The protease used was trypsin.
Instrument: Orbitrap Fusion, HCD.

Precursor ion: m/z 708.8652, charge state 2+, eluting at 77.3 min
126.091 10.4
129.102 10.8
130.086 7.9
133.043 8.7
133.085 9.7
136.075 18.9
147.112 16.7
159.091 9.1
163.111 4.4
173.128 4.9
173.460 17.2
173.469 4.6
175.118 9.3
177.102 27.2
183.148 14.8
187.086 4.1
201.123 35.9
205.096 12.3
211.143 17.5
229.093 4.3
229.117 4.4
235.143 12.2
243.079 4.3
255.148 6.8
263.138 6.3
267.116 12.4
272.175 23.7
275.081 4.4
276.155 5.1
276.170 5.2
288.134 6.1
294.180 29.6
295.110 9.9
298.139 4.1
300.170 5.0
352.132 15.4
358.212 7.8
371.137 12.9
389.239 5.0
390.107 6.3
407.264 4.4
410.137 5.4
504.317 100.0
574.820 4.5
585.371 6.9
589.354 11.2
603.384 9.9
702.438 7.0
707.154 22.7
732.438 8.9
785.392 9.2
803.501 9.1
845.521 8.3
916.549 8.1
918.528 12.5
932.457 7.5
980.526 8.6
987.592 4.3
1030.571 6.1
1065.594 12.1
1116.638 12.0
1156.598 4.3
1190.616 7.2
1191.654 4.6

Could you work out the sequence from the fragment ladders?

For the precursor at m/z 708.8652 in charge state 2+, the neutral mass is 1415.716 Da.

The y ladder begins at 19.018 (water plus a proton) and is read from the C-terminus:
y1 147.112: +128.094 = K
y2 294.180: +147.068 = F
y3 407.264: +113.084 = L/I
y4 504.317: +97.053 = P
y5 603.384: +99.067 = V
y7 803.501: +200.117 = a gap that could be L/I + S, or T + V
y8 918.528: +115.027 = D
y9 1065.594: +147.066 = F
The last y ion falls 351.13 short of MH+, which corresponds to an open gap

b ions, from the N-terminus, starting at a proton (1.007):
b2 205.096: +204.089 = a gap that could be F + G
b3 352.132: +147.036 = M(+15.99)

Result: [204.089]M(ox)FD[200.117]VPLFK, incomplete where a mass is shown. Any L could be I.

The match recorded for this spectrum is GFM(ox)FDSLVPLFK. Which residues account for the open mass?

204.089 = GF (calculated 204.090)
200.117 = SL (calculated 200.116)
The whole peptide comes to 1415.716 Da, against 1415.716 measured.

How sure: 0.99
Peak labels:
- 504.317: y4
- 294.180: y2
- 177.102: a2
- 147.112: y1
- 352.132: b3
- 918.528: y8
- 205.096: b2
- 1065.594: y9
- 129.102: y1-H2O
- 603.384: y5
- 803.501: y7
- 130.086: y1-NH3
- 358.212: int PLF
- 288.134: b3-CH4SO
- 410.137: int M(ox)FD
- 276.170: y2-H2O
- 407.264: y3
- 187.086: b2-H2O